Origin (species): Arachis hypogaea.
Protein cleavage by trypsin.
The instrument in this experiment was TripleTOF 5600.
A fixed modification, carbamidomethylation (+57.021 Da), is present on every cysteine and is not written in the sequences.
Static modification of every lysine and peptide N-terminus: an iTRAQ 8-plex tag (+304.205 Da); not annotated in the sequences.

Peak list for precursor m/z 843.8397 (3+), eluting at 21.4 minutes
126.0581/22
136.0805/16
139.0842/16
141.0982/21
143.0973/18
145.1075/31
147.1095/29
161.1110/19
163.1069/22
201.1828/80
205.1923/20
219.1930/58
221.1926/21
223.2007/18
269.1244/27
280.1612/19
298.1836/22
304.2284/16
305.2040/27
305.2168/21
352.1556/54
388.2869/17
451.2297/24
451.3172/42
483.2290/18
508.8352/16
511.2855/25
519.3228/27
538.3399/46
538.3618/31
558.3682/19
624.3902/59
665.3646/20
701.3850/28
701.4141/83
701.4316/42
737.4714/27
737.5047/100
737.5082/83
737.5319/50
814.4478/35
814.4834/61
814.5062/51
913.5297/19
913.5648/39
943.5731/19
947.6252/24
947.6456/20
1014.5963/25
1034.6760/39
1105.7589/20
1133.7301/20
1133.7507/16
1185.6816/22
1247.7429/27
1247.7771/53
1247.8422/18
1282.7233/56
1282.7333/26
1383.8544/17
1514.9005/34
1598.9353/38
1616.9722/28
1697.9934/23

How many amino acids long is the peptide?
It contains 15 residues.

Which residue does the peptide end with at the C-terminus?
Lysine, written K.

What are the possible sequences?
#1 KPLSVNPGNTVLYSK (confident, 99%)

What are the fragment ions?
269.12 → internal-NPG
451.32 → y1
508.84 → b4-H2O^2
511.29 → internal-PLSVN
538.34 → y2
558.37 → b5-H2O^2
624.39 → b6^2
701.41 → y3
701.43 → b8^2
737.51 → b1
814.51 → y4
913.56 → y5
947.65 → b3
1014.60 → y6
1034.68 → b4
1105.76 → a5
1133.75 → b5
1185.68 → y8
1247.78 → b6
1282.73 → y9
1383.85 → b8-H2O
1598.94 → b10-H2O
1616.97 → b10
1697.99 → b11-H2O

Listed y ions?
y1, y2, y3, y4, y5, y6, y8 and y9.

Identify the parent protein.
20 kDa chaperonin, chloroplastic (Ahy_A03g010753, A0A445DND4), residues 1151 to 1165 (other genes whose proteins hold it: 2).

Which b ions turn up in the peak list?
b1, b3, b4, b5, b6, b8 and b10.

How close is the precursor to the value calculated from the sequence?
Error in ppm: -4.8 (calculated m/z 843.8438).